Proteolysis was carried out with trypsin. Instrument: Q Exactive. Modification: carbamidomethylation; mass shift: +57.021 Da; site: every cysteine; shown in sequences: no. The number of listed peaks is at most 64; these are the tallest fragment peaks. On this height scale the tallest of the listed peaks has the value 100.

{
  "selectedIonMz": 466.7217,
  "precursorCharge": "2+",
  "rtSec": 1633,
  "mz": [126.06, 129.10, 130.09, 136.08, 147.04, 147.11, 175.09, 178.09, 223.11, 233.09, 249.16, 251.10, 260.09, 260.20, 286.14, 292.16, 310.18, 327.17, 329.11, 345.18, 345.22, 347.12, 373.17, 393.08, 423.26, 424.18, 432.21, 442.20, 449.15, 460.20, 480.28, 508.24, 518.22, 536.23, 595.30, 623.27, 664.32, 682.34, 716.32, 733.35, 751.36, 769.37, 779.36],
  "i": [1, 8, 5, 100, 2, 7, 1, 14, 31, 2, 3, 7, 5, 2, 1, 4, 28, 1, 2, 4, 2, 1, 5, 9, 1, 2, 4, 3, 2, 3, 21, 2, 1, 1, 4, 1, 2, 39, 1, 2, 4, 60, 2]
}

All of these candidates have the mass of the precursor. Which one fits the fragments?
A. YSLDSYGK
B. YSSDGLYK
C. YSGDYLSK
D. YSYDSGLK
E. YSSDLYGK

B = YSSDGLYK.

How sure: confident, 99%
Ion assignments:
- y1-H2O, 129.10
- y1-NH3, 130.09
- imm Y, 136.08
- y1, 147.11
- a2, 223.11
- b2-H2O, 233.09
- b2, 251.10
- internal SDG, 260.09
- internal DGL, 286.14
- y2-H2O, 292.16
- y2, 310.18
- internal SSDG, 347.12
- internal SDGL, 373.17
- y3, 423.26
- y4, 480.28
- y5, 595.30
- b6, 623.27
- y6-H2O, 664.32
- y6, 682.34
- y7-H2O, 751.36
- y7, 769.37